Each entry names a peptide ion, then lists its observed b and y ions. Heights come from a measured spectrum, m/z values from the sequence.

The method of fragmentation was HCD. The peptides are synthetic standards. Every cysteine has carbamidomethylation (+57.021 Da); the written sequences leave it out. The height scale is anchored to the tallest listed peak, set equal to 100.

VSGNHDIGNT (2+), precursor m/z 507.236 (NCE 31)
120.066 <94> [y_1]
187.108 <74> [b_2]
234.108 <27> [y_2]
305.633 <9> [b_6++]
447.707 <18> [b_9++]
495.231 <15> [b_5]
610.258 <66> [b_6]
656.300 <12> [y_6]
723.342 <89> [b_7]
780.363 <100> [b_8]
827.364 <36> [y_8]
894.406 <83> [b_9]
914.396 <66> [y_9]

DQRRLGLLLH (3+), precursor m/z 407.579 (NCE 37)
156.077 <100> [y_1]
244.093 <1> [b_2]
269.161 <8> [y_2]
278.651 <4> [b_4++]
363.704 <11> [b_6++]
382.245 <3> [y_3]
420.246 <25> [b_7++]
476.788 <22> [b_8++]
533.330 <4> [b_9++]
552.350 <2> [y_5]
726.401 <1> [b_6]
839.485 <3> [b_7]
952.569 <2> [b_8]

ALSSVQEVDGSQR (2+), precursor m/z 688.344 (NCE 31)
175.119 <10> [y_1]
185.128 <33> [b_2]
272.160 <10> [b_3]
303.178 <3> [y_2]
359.193 <4> [b_4]
390.210 <4> [y_3]
447.231 <53> [y_4]
458.261 <3> [b_5]
459.717 <2> [y_8++]
509.252 <4> [y_9++]
562.258 <40> [y_5]
661.326 <39> [y_6]
715.362 <2> [b_7]
790.369 <59> [y_7]
918.428 <100> [y_8]
1017.496 <24> [y_9]
1104.528 <27> [y_10]
1191.560 <46> [y_11]

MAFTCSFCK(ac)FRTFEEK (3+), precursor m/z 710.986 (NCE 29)
147.113 <10> [y_1]
203.085 <38> [b_2]
276.155 <16> [y_2]
350.153 <7> [b_3]
405.198 <2> [y_3]
451.201 <3> [b_4]
643.814 <4> [y_9++]
653.314 <4> [y_5]
717.348 <20> [y_10++]
760.864 <50> [y_11++]
840.879 <86> [y_12++]
891.403 <100> [y_13++]
956.484 <9> [y_7]
964.937 <91> [y_14++]
1000.456 <46> [y_15++]
1126.589 <3> [y_8]
1286.620 <5> [y_9]
1520.720 <3> [y_11]

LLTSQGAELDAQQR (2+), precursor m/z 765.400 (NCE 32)
175.119 <22> [y_1]
227.175 <38> [b_2]
303.178 <6> [y_2]
328.223 <14> [b_3]
431.236 <8> [y_3]
502.273 <48> [y_4]
558.276 <6> [y_10++]
617.300 <29> [y_5]
652.315 <5> [y_12++]
730.384 <36> [y_6]
859.427 <43> [y_7]
930.464 <29> [y_8]
987.485 <100> [y_9]
1115.544 <25> [y_10]
1202.576 <32> [y_11]
1303.624 <33> [y_12]

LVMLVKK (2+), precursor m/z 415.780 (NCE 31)
147.113 <9> [y_1]
213.160 <34> [b_2]
275.208 <31> [y_2]
309.704 <6> [y_5++]
344.200 <22> [b_3]
359.238 <4> [y_6++]
374.276 <19> [y_3]
457.284 <2> [b_4]
487.360 <21> [y_4]
618.401 <100> [y_5]
717.469 <27> [y_6]

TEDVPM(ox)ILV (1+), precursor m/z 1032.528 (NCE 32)
231.098 <7> [b_2]
231.170 <1> [y_2]
344.254 <1> [y_3]
346.124 <32> [b_3]
445.193 <6> [b_4]
491.290 <4> [y_4]
542.246 <4> [b_5]
588.343 <100> [y_5]
687.411 <2> [y_6]
689.281 <6> [b_6]
802.365 <6> [b_7]
915.449 <3> [b_8]

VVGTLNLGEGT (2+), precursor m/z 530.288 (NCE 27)
120.066 <74> [y_1]
177.087 <82> [y_2]
199.144 <100> [b_2]
256.166 <12> [b_3]
306.130 <7> [y_3]
357.213 <16> [b_4]
363.151 <16> [y_4]
470.297 <11> [b_5]
476.235 <26> [y_5]
584.340 <23> [b_6]
590.278 <14> [y_6]
697.424 <27> [b_7]
703.362 <4> [y_7]
754.446 <11> [b_8]
861.431 <10> [y_9]
883.488 <19> [b_9]
940.510 <12> [b_10]

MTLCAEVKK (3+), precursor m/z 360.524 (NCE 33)
147.113 <44> [y_1]
187.642 <3> [y_3++]
233.095 <10> [b_2]
275.208 <58> [y_2]
367.697 <13> [y_6++]
374.276 <32> [y_3]
424.239 <9> [y_7++]
503.319 <21> [y_4]
574.356 <49> [y_5]
734.387 <100> [y_6]
847.471 <6> [y_7]